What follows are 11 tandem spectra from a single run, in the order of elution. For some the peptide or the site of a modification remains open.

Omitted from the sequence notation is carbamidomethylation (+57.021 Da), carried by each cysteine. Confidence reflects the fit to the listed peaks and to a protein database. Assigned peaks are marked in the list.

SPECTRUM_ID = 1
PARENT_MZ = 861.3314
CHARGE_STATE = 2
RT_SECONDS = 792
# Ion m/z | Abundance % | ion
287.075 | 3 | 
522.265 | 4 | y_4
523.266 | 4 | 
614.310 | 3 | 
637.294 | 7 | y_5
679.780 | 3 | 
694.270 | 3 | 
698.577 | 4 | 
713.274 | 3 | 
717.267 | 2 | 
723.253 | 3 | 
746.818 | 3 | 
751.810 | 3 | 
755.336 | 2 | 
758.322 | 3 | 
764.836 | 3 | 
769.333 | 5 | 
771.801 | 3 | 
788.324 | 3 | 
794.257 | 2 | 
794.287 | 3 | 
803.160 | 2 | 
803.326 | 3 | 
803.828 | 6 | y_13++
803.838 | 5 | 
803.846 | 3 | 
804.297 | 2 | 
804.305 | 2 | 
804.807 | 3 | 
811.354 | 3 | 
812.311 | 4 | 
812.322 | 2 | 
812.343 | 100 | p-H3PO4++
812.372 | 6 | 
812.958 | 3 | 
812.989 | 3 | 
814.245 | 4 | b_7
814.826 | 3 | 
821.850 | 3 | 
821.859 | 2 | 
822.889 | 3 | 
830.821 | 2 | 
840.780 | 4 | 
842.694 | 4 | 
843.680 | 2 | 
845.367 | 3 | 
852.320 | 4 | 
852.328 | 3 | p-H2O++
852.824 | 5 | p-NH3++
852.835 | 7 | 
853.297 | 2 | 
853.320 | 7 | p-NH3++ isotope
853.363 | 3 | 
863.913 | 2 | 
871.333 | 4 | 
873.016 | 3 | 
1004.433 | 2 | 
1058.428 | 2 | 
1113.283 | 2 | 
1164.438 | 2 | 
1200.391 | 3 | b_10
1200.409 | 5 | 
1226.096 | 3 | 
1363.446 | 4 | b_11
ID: DY(+79.97)GHSSSRDDYPSR, moderate; DYGHSSS(+79.97)RDDYPSR, very weak; DYGHS(+79.97)SSRDDYPSR, very weak
The fragments leave the site open.

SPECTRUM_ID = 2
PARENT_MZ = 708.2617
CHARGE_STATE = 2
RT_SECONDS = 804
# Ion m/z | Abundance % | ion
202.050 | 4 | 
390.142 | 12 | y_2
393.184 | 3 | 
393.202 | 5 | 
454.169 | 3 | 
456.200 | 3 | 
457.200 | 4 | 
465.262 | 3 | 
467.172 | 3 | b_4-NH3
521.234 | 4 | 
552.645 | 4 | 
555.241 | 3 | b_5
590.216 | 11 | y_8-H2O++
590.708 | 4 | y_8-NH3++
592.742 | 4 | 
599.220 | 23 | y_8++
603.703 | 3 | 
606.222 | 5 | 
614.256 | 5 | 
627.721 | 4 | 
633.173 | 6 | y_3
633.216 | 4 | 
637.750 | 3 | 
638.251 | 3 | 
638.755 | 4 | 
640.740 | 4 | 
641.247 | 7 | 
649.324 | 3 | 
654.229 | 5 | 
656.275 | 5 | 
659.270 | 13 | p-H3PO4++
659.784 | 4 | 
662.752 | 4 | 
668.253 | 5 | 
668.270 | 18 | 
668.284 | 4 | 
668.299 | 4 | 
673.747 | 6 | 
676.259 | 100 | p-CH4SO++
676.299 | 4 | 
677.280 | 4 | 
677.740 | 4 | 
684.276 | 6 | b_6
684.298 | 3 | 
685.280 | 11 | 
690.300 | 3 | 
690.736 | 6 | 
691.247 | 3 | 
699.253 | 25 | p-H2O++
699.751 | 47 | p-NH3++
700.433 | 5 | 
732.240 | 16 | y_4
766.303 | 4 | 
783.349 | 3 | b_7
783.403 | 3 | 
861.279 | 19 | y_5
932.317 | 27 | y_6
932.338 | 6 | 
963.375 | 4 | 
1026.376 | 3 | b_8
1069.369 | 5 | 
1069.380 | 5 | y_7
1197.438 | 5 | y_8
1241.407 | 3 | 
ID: AM(+15.99)QHAEVY(+79.97)Y(+79.97)K, very strong

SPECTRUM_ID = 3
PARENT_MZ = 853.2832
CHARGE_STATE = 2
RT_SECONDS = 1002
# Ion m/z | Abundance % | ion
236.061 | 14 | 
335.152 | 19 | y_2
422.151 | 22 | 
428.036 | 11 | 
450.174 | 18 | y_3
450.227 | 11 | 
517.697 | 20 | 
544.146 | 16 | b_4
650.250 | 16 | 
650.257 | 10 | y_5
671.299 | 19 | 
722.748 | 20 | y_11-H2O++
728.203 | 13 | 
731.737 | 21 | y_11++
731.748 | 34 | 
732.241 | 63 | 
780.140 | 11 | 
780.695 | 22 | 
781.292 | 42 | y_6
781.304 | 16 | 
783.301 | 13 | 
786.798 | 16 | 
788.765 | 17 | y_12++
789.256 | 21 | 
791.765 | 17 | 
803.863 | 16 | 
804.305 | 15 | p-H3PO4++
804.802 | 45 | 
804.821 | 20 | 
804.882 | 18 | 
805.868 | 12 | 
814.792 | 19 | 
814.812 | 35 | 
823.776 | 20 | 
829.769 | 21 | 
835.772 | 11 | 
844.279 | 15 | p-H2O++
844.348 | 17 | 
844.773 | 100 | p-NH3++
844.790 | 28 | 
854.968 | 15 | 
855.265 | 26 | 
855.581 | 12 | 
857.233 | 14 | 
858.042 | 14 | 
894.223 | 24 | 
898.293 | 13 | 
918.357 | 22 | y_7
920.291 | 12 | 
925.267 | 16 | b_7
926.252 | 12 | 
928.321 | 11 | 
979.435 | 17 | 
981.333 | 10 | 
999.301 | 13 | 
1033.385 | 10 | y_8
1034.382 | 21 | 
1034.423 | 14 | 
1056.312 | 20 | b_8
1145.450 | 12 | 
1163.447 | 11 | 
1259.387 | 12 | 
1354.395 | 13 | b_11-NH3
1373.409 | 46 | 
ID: (+42.01)-SNGY(+79.97)EDHMAEDCR, very strong

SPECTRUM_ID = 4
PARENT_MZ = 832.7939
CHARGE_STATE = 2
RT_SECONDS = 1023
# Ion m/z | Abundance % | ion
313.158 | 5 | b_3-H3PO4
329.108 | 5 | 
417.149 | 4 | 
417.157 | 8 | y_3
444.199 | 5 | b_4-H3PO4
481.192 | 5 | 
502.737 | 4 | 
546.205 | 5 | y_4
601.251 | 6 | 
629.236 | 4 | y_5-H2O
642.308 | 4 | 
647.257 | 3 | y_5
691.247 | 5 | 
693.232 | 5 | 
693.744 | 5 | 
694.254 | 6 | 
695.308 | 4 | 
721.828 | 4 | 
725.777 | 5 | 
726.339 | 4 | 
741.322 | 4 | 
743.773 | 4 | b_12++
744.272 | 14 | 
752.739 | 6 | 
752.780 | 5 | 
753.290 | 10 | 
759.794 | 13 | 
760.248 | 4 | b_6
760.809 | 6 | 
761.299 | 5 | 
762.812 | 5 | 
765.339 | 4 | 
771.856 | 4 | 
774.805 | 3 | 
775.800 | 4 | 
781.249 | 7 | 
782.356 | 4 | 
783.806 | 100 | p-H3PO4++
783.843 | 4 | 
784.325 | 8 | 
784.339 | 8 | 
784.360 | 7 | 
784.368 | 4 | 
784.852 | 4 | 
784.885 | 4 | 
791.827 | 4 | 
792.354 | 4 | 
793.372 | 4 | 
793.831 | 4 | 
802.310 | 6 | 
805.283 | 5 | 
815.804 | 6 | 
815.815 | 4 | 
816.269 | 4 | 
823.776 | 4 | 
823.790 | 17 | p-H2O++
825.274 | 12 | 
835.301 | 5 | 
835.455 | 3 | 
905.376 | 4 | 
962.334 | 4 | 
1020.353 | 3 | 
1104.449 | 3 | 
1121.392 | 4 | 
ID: RSS(+79.97)MSMEETEHTC, weak; RS(+79.97)SMSMEETEHTC, very weak; RSSMSMEET(+79.97)EHTC, very weak; RSSMS(+79.97)MEETEHTC, very weak
The fragments leave the site open.

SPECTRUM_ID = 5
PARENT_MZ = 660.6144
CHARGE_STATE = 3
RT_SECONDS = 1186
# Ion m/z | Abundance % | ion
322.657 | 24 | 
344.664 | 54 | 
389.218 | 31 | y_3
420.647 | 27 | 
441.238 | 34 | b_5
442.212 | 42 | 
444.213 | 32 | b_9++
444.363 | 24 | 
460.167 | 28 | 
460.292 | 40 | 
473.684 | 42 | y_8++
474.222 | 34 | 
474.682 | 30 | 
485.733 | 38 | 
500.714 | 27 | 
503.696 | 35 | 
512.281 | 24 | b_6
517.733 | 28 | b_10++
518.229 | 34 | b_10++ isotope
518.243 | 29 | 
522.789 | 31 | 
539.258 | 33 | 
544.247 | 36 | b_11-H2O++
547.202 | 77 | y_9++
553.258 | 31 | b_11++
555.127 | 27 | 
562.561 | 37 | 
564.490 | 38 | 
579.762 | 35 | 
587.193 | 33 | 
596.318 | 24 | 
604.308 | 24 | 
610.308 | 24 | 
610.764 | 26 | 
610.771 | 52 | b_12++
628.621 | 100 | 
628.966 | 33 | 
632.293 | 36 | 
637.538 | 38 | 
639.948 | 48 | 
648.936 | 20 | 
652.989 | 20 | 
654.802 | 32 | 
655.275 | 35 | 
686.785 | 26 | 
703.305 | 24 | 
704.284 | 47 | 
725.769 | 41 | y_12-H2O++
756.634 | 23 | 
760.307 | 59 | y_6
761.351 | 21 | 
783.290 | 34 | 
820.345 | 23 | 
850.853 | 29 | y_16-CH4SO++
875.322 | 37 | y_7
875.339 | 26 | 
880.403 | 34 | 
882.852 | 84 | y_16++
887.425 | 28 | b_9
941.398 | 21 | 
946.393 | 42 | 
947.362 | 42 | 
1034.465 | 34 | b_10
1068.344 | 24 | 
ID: SKPGAAM(+15.99)VEM(+15.99)ADGY(+79.97)AVDR, strong

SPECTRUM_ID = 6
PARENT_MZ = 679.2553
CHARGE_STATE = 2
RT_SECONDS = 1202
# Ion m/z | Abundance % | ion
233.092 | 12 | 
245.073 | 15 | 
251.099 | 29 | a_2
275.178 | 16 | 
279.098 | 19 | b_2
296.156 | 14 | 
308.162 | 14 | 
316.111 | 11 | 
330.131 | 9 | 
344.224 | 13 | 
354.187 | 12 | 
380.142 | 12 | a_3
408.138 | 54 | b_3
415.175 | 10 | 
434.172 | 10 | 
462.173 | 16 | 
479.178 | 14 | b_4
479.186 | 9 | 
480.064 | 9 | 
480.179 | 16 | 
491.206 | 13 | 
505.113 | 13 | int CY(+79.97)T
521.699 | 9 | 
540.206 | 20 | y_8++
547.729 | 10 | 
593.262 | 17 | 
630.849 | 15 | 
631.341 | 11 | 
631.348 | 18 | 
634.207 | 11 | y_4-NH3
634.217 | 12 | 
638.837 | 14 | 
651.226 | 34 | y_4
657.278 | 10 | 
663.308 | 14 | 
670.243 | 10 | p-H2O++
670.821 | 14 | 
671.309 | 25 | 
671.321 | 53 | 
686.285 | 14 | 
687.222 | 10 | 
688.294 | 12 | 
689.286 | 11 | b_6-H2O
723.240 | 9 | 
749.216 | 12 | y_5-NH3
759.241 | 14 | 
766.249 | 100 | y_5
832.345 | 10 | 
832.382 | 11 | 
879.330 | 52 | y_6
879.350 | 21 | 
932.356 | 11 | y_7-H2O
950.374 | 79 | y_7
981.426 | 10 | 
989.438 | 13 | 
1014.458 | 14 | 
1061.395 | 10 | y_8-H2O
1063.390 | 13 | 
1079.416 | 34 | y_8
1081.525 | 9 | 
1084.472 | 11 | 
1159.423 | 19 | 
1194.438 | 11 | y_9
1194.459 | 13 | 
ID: YDEAIDCY(+79.97)TK, very strong

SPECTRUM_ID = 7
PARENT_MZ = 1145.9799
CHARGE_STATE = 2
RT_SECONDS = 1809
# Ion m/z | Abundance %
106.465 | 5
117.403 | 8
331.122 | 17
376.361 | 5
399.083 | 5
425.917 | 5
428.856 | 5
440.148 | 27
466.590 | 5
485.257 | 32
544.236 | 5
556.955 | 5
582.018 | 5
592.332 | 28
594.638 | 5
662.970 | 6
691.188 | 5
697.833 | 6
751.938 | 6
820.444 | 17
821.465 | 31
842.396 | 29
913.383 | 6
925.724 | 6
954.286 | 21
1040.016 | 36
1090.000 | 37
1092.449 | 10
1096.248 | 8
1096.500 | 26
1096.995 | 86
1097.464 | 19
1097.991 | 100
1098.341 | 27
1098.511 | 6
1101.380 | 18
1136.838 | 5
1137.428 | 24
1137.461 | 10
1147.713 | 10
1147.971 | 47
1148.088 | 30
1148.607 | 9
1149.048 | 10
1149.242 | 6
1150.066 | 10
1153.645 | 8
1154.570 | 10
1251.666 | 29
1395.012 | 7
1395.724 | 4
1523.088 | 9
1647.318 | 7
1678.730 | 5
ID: no peptide assigned

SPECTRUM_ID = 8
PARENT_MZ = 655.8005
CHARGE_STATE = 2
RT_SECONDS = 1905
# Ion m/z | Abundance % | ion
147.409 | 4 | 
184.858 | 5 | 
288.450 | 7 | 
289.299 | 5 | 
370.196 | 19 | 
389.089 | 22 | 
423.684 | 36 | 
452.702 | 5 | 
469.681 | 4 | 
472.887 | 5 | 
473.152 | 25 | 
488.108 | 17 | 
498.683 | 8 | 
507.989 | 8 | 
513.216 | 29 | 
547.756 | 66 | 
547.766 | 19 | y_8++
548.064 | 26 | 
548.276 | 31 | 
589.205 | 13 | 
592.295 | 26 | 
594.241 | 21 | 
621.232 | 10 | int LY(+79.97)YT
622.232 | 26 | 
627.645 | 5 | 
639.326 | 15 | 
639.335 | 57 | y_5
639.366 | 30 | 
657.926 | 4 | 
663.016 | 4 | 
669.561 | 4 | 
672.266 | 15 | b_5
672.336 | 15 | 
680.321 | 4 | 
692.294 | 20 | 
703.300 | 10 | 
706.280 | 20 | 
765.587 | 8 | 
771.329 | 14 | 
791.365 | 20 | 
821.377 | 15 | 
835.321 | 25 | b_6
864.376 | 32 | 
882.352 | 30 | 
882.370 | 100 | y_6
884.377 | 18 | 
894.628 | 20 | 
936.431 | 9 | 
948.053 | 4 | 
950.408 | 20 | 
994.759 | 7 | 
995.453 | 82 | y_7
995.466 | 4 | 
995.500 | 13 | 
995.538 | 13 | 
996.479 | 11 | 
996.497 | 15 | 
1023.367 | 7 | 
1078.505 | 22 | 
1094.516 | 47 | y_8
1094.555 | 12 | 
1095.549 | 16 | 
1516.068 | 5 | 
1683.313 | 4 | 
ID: SEVLY(+79.97)YTVEK, very strong

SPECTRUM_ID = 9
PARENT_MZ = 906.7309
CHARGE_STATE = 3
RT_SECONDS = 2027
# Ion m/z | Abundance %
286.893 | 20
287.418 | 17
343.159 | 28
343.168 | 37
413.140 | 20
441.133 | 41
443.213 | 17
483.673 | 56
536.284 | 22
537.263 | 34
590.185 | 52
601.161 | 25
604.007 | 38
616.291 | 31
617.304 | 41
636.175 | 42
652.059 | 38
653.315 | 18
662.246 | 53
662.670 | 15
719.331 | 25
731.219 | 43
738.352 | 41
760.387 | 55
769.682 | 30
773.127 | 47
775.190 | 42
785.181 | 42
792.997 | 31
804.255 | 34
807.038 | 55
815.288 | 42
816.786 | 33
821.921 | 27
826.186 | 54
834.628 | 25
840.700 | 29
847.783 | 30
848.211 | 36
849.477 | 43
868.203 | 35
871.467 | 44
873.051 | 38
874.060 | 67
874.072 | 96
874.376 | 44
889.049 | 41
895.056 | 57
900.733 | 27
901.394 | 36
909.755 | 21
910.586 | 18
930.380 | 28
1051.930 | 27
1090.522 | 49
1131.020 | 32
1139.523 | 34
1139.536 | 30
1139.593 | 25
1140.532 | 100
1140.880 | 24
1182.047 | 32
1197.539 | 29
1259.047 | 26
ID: none found

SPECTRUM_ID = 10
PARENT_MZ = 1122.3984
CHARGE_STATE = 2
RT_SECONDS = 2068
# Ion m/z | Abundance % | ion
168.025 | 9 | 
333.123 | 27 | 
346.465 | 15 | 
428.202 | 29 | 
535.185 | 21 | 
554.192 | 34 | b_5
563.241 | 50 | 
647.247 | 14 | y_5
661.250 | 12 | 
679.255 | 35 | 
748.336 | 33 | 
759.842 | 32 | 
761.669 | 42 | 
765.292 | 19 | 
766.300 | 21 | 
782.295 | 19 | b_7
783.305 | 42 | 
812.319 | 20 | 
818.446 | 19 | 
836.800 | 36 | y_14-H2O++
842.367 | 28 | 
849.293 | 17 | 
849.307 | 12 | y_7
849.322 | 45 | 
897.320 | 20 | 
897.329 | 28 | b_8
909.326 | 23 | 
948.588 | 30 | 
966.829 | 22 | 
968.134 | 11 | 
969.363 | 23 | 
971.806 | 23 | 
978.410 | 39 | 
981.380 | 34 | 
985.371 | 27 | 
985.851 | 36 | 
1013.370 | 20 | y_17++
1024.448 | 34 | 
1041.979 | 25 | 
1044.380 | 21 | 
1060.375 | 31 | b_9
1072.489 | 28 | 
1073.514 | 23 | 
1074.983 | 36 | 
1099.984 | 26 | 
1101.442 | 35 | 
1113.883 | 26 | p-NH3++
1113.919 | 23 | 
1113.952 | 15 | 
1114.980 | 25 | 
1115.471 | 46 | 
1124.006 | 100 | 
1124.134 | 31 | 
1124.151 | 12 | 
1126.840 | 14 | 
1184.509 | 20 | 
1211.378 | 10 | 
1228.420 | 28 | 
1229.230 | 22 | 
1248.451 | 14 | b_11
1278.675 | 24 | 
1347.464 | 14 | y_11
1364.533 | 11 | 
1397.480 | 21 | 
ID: SMGYDDLDYGMM(+15.99)SDY(+79.97)GTAR, weak; SMGYDDLDYGM(+15.99)MSDY(+79.97)GTAR, very weak; SMGYDDLDYGMM(+15.99)SDYGT(+79.97)AR, very weak
The fragments leave the site open.

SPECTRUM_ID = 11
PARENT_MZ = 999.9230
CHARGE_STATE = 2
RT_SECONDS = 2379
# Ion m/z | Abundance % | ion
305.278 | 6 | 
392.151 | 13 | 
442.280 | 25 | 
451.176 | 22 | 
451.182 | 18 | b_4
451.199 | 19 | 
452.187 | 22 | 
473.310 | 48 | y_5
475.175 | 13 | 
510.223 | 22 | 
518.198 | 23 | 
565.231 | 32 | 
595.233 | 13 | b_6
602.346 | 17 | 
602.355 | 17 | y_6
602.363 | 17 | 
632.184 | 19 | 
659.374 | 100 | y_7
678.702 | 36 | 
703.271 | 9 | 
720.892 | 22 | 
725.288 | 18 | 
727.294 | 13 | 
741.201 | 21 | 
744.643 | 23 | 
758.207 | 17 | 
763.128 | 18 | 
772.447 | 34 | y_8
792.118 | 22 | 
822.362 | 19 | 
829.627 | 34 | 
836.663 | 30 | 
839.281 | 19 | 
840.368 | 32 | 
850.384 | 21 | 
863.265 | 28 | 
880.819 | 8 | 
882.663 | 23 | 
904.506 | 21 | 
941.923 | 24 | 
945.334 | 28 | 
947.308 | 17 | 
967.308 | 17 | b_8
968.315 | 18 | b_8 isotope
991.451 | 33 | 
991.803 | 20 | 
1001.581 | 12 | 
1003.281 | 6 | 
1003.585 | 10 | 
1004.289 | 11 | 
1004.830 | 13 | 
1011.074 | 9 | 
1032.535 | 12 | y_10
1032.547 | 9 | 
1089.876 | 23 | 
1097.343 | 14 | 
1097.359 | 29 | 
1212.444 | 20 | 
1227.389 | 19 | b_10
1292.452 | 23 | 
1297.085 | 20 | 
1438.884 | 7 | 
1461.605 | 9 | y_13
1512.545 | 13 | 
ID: TGYESGEY(+79.97)EMLGEGLGVK, strong; TGYES(+79.97)GEYEMLGEGLGVK, very weak
The fragments leave the site open.

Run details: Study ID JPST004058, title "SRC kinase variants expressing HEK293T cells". The sample was taken from Homo sapiens. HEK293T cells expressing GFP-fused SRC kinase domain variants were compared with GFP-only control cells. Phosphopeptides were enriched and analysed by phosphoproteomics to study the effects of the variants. The sample: strain: HEK293T; material: cell lysate; extract: TiO2 phosphopeptide enrichment. The proteins had been digested by trypsin.